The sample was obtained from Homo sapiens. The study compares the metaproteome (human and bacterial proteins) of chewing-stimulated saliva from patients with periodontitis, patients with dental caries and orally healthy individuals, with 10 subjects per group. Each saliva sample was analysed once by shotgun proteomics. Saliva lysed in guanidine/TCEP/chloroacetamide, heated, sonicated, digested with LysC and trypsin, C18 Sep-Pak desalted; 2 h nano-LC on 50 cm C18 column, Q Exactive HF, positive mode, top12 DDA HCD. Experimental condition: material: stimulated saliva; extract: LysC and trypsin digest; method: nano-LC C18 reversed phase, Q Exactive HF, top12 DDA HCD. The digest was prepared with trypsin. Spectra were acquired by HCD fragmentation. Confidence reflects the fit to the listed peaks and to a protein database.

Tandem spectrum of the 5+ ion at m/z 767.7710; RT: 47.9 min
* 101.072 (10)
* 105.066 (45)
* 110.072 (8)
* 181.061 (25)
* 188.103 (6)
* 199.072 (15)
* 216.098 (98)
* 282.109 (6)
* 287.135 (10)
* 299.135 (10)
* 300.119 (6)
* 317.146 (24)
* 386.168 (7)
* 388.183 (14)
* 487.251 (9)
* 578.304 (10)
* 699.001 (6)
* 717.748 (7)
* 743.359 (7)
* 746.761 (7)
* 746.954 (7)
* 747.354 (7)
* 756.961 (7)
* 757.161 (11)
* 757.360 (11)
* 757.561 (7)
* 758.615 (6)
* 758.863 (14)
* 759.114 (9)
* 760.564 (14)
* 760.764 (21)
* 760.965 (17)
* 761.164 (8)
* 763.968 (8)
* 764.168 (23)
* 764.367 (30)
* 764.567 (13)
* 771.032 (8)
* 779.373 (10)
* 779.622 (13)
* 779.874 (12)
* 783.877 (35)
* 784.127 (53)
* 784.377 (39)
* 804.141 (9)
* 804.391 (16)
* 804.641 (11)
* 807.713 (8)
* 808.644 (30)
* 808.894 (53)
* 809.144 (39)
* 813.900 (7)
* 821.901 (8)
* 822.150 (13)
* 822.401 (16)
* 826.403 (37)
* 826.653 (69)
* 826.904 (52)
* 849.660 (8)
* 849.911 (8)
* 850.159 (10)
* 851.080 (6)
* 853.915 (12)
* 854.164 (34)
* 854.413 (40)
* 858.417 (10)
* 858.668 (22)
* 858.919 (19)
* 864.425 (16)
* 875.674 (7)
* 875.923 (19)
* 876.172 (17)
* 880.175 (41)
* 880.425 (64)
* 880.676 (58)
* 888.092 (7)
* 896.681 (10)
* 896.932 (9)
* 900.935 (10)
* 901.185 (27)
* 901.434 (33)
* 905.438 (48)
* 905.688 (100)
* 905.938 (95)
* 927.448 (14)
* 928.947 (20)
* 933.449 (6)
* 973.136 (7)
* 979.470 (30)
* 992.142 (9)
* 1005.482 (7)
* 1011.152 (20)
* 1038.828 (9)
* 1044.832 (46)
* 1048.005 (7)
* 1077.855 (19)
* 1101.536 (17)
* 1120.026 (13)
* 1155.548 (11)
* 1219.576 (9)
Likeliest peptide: SQTSQAVTGGHTQIQAGSHTETVEQDRSQTVSHGGAR with an M+1 precursor, probability 85%
PTMs: none
Chemical formula: C153H249N55O61
Calculated mass: 3832.8073 Da
Matched intensity: 29%
Organism: Homo sapiens
Measured neutral mass: 3833.819 Da (M+1 peak)
Order not shown by the fragments: S1-Q2, S4-Q5, Q15-A16, E24-D26, R27-R37
Peak identities: 216.098 (b2) | 826.904 (b17^2) | 1044.832 (y30^3) | 979.470 (y18^2) | 764.367 (y14^2) | 317.146 (b3) | 764.168 (parent-NH3^5) | 1011.152 (y29^3) | 928.947 (y17^2) | 1077.855 (y31^3) | 1101.536 (y32^3) | 864.425 (y16^2) | 199.072 (b2-NH3) | 927.448 (y26^3) | 388.183 (internal TSQA) | 1120.026 (y21^2) | 1155.548 (b12) | 299.135 (b3-H2O) | 101.072 (Q immonium) | 578.304 (y11^2) | 287.135 (internal SQA) | 1219.576 (y23^2) | 992.142 (y28^3) | 763.968 (parent-H2O^5) | 110.072 (H immonium) | 386.168 (b4-H2O) | 973.136 (y27^3) | 1048.005 (y19^2) | 813.900 (y15^2) | 851.080 (y24^3) | 300.119 (b3-NH3) | 699.001 (y19^3) | 188.103 (a2)